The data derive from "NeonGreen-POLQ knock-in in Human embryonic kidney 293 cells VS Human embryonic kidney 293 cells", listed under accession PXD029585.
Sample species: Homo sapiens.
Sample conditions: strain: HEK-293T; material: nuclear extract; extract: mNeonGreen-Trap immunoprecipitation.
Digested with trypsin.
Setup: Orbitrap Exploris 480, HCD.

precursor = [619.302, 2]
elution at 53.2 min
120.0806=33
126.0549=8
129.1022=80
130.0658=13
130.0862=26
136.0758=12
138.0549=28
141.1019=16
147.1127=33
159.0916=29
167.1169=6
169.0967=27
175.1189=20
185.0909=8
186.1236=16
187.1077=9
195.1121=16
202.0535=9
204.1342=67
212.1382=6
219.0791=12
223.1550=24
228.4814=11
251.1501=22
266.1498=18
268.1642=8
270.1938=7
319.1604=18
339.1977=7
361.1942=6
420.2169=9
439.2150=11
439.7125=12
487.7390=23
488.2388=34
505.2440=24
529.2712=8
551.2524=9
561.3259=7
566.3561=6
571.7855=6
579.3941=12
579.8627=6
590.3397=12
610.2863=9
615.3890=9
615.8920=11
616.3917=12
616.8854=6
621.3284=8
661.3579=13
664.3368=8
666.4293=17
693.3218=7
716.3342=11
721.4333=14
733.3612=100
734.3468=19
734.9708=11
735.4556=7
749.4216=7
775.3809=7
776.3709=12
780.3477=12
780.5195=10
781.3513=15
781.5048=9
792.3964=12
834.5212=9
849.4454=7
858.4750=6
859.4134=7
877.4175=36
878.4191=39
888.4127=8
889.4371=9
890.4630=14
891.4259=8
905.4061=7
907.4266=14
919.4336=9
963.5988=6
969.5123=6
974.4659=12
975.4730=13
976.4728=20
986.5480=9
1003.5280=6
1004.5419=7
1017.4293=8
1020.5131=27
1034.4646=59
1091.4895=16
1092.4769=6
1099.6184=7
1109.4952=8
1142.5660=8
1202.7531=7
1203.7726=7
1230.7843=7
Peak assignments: 147.1127 [y1 +K]; 204.1342 [y2 +G]; 319.1604 [y3 +D]; 505.2440 [b5]; 733.3612 [b7 +LD]; 919.4336 [b8 +W]; 1034.4646 [b9 +D]; 1091.4895 [b10 +G]; 129.1022 [y1-H2O]; 130.0862 [y1-NH3]; 186.1236 [y2-H2O]; 187.1077 [y2-NH3]; 716.3342 [b7-NH3]; 1017.4293 [b9-NH3]; 120.0806 [imm(F)]; 159.0916 [imm(W)]
Rank 1: RGGFSLDWDGK
ID confidence: almost certain
Elemental formula: C55H80N16O17
Matched intensity: 35%
Cleavages seen: 5 of 10
From protein: FAD-dependent oxidoreductase domain-containing protein 1 (FOXRED1, Q96CU9)
Location: 23-33
Organism: Homo sapiens
Precursor neutral mass: 1236.589 Da
Order not shown by the fragments: R1-S5, L6-D7
Probable second peptide in the scan: RIPVLSPKPAVAPPAPPSSSQLCR (4+), giving 175.1189 [y1]; 270.1938 [b2]; 579.3941 [b5]; 666.4293 [b6]; 877.4175 [y8]; 974.4659 [y9]; 1142.5660 [y11]